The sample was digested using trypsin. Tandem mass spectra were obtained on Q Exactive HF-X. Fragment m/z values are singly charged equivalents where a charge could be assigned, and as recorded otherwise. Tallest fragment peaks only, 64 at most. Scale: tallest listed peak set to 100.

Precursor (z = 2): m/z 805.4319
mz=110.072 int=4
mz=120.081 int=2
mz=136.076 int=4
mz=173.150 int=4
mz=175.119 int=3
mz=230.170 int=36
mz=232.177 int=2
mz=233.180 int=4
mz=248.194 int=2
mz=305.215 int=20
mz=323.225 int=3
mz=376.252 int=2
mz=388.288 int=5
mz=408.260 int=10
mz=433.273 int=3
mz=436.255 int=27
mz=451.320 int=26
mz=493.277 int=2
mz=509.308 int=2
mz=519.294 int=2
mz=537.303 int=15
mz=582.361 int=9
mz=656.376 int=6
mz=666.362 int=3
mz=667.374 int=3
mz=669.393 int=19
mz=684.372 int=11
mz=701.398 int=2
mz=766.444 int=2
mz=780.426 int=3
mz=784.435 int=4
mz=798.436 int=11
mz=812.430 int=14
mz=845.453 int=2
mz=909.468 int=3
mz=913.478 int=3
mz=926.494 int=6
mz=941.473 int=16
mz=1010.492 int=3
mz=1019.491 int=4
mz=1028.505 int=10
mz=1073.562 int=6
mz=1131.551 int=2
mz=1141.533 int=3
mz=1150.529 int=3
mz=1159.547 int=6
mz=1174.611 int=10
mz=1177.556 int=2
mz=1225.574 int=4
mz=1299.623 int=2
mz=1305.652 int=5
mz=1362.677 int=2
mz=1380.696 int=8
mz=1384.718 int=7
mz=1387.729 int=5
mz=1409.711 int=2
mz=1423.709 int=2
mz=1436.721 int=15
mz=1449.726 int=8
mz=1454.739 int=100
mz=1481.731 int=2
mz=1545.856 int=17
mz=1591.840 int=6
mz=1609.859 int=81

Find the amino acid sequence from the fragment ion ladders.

The precursor's neutral mass is 1608.849 Da, given m/z 805.4319 and charge 2+.

y ladder, read from the C-terminal end, beginning with water plus a proton (19.018):
y1 451.320: +432.302 = K(+304.21)
y2 582.361: +131.041 = M
y3 669.393: +87.032 = S
y4 798.436: +129.043 = E
y5 926.494: +128.058 = Q
y6 1073.562: +147.068 = F
y7 1174.611: +101.049 = T
MH+ exceeds the last y ion by 435.25, corresponding to M with the terminal +304.21

Here is the b series, read from the N-terminus and starting from a proton (1.007):
b1 436.255: +435.248 = M with the terminal +304.21
b2 537.303: +101.048 = T
b3 684.372: +147.069 = F
b4 812.430: +128.058 = Q
b5 941.473: +129.043 = E
b6 1028.505: +87.032 = S
b7 1159.547: +131.042 = M
MH+ - H2O - last b ion: 432.30 = K(+304.21)

Matched to [TMTpro]-MTFQESMK[TMTpro], 1608.850 Da calc.

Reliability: 99%
Annotation: Imm-F at 120.081, cleaved tag at 305.215, a1 at 408.260, b1 at 436.255, y1 at 451.320, a2 at 509.308, b2-H2O at 519.294, b2 at 537.303, y2 at 582.361, a3 at 656.376, b3-H2O at 666.362, y3 at 669.393, b3 at 684.372, y4-H2O at 780.426, a4 at 784.435, y4 at 798.436, b4 at 812.430, y5-NH3 at 909.468, a5 at 913.478, y5 at 926.494, b5 at 941.473, b6-H2O at 1010.492, b6 at 1028.505, y6 at 1073.562, a7 at 1131.551, b7-H2O at 1141.533, b7 at 1159.547, y7 at 1174.611, p at 1609.859